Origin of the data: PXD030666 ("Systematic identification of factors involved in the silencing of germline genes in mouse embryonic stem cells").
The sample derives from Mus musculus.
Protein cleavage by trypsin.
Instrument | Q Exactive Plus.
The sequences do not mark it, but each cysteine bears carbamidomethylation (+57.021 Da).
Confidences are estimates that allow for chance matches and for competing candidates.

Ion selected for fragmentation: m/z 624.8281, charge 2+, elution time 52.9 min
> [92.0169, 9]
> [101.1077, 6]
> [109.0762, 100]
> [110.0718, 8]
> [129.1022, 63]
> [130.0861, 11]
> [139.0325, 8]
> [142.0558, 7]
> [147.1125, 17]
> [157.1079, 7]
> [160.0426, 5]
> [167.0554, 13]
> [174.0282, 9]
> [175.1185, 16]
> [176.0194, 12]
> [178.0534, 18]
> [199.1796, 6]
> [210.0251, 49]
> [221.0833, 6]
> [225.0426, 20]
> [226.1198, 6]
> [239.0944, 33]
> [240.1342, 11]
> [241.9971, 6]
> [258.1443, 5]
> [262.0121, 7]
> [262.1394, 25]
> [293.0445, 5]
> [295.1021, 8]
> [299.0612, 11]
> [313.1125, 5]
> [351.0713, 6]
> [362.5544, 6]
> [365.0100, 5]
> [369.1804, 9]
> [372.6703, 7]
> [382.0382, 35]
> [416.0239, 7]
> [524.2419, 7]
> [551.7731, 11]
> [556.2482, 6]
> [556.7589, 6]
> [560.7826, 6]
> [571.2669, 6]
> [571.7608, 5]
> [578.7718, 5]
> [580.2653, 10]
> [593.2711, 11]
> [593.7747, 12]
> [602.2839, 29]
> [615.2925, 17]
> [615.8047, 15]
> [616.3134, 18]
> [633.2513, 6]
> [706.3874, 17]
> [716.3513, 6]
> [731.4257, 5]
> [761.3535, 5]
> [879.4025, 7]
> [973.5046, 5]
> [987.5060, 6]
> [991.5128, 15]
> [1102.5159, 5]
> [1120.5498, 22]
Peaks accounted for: 147.1125 -> y1; 262.1394 -> y2; 731.4257 -> y6; 991.5128 -> y8; 1120.5498 -> y9; 560.7826 -> y9^2; 258.1443 -> b2; 633.2513 -> b5; 761.3535 -> b6; 987.5060 -> b8; 551.7731 -> b9^2; 129.1022 -> y1-18; 130.0861 -> y1-17; 973.5046 -> y8-18; 240.1342 -> b2-18; 369.1804 -> b3-18; 372.6703 -> b6-17^2; 101.1077 -> a1; 616.3134 -> parent-17^2
Best hit: KEEMDKLLDK
How sure: 0.99
Molecular formula: C53H93N13O19S
Monoisotopic mass: 1247.6431 Da
Precursor mass error: -1.2 ppm
Matched intensity: 30%
Backbone bonds with an ion: 7 of 9
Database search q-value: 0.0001
Organism: Mus musculus
Stretches of unproven order: E3-M4